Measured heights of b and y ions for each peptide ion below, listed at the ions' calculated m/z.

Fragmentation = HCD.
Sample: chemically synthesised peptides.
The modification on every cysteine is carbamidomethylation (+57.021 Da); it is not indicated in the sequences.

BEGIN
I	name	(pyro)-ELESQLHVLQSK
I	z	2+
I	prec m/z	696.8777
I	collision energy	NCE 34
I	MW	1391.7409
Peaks
147.113; 350 = y1 | 225.123; 450 = b2 | 234.145; 999 = y2 | 354.166; 619 = b3 | 356.211; 110 = y6++ | 362.203; 320 = y3 |
412.753; 60 = y7++ | 441.198; 240 = b4 | 475.287; 629 = y4 | 476.782; 30 = y8++ | 520.298; 210 = y9++ | 569.257; 180 = b5 |
574.356; 340 = y5 | 584.820; 60 = y10++ | 682.341; 120 = b6 | 711.415; 470 = y6 | 819.400; 380 = b7 | 824.499; 220 = y7 |
918.468; 250 = b8 | 952.557; 40 = y8 | 1031.552; 190 = b9 | 1039.589; 80 = y9 | 1159.611; 90 = b10 | 1168.632; 10 = y10 |
1246.643; 20 = b11
END

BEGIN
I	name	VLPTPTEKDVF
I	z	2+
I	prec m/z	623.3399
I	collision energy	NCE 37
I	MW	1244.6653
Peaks
166.086; 484 = y1 | 213.160; 281 = b2 | 265.155; 62 = y2 | 418.213; 640 = y7++ | 468.737; 62 = y8++ | 508.277; 375 = y4 |
517.264; 47 = y9++ | 637.319; 203 = y5 | 738.367; 234 = y6 | 835.420; 999 = y7 | 936.467; 125 = y8 | 981.525; 47 = b9 |
1033.520; 94 = y9
END

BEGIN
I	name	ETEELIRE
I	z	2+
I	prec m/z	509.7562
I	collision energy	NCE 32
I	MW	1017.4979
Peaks
148.060; 50 = y1 | 231.098; 160 = b2 | 265.668; 20 = y4++ | 304.162; 789 = y2 | 360.140; 40 = b3 | 417.246; 859 = y3 |
436.230; 20 = b7++ | 445.235; 10 = y7++ | 489.183; 20 = b4 | 530.330; 999 = y4 | 659.372; 909 = y5 | 788.415; 859 = y6 |
871.452; 30 = b7 | 889.463; 120 = y7
END

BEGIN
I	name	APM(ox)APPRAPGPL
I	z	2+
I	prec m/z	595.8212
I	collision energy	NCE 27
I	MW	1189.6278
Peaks
169.097; 60 = b2 | 229.155; 60 = y2 | 316.133; 170 = b3 | 383.229; 80 = y4 | 387.170; 420 = b4 | 402.740; 140 = y8++ |
454.266; 20 = y5 | 481.747; 10 = b10++ | 484.222; 30 = b5 | 511.776; 70 = y10++ | 530.274; 20 = b11++ | 560.303; 719 = y11++ |
610.367; 10 = y6 | 707.420; 100 = y7 | 737.376; 20 = b7 | 804.473; 999 = y8 | 808.413; 80 = b8 | 875.510; 300 = y9 |
962.488; 40 = b10 | 1022.545; 170 = y10
END